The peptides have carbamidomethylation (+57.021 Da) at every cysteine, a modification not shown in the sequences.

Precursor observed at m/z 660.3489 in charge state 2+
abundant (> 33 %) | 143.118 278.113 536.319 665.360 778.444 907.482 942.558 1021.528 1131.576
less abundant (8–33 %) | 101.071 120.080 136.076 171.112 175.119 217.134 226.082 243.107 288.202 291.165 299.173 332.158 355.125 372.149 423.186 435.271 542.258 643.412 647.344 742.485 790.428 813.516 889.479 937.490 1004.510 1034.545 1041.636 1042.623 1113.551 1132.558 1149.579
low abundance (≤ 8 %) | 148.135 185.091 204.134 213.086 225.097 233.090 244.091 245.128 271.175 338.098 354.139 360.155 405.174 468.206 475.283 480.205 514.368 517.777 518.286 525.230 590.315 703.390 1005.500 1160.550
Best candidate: GIQNEIETFLR
P(correct): 99%
PTMs: none
Calculated mass: 1318.6881 Da
Mass error: -3.7 ppm
Bond coverage: 9 of 10
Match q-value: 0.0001
Order not shown by the fragments: G1-I2
Peak labels:
  101.071 imm. Q
  120.080 imm. F
  143.118 a2
  171.112 b2
  175.119 y1
  226.082 int(NE-H2O)
  243.107 int(QN)
  244.091 int(NE)
  271.175 a3
  288.202 y2
  299.173 b3
  354.139 int(QNE-H2O)
  372.149 int(QNE)
  435.271 y3
  525.230 b5-NH3
  536.319 y4
  542.258 b5
  647.344 y5-H2O
  665.360 y5
  778.444 y6
  889.479 y7-H2O
  907.482 y7
  1004.510 y8-NH3
  1021.528 y8
  1131.576 y9-H2O
  1132.558 y9-NH3
  1149.579 y9

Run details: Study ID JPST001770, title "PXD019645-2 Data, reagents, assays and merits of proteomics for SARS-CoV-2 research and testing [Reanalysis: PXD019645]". Proteins were digested with trypsin. Instrument used: Orbitrap Fusion Lumos.